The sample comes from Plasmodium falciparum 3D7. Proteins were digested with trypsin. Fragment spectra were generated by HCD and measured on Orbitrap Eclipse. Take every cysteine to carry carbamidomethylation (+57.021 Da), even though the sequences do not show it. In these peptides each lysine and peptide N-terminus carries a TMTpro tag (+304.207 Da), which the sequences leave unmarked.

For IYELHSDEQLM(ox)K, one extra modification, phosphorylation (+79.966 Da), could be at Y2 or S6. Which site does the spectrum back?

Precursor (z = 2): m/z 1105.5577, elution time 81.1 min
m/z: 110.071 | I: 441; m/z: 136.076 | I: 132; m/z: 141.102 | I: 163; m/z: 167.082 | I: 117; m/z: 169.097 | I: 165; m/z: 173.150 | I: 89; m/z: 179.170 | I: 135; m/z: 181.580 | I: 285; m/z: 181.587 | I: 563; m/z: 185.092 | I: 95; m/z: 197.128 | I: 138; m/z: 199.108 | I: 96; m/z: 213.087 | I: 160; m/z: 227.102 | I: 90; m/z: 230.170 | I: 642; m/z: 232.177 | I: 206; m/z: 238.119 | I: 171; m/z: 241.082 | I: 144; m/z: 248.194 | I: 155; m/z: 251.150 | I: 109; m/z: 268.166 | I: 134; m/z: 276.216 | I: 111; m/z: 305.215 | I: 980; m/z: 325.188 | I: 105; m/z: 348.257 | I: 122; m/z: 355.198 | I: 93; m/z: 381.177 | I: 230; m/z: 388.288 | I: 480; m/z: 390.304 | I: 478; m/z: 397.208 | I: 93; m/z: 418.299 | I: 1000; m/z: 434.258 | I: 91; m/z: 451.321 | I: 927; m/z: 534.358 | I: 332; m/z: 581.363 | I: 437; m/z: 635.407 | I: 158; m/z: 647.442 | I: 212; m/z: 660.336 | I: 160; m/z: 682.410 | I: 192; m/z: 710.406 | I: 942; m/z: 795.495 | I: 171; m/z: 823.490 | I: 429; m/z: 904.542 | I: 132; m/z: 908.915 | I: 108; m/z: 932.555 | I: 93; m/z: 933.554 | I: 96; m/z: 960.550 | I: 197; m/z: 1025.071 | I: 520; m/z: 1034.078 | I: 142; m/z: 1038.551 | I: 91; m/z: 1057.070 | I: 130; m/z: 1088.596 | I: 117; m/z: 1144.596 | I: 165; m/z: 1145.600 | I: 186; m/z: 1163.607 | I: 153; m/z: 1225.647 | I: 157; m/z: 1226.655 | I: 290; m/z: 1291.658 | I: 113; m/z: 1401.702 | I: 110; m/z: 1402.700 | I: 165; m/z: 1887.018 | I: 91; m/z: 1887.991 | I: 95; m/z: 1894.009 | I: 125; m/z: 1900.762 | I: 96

The modification lies on S6, hence IYELHS(ph)DEQLM(ox)K. Supporting ion data: b2+ at 581.363, b3+ at 710.406 and b4+ at 823.490. Fit: S6, not Y2.

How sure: 99%
Assigned peaks: 451.321 (y1+) | 418.299 (b1+) | 581.363 (b2+) | 710.406 (b3+) | 823.490 (b4+) | 960.550 (b5+) | 534.358 (y2-CH4SO+) | 647.442 (y3-CH4SO+) | 904.542 (y5-CH4SO+) | 1144.596 (b7-H3PO4+) | 1401.702 (b9-H3PO4+) | 390.304 (a1+) | 682.410 (a3+) | 795.495 (a4+) | 932.555 (a5+) | 110.071 (immonium H) | 136.076 (immonium Y) | 305.215 (whole tag) | 933.554 (a5+ isotope) | 1145.600 (b7-H3PO4+ isotope) | 1402.700 (b9-H3PO4+ isotope)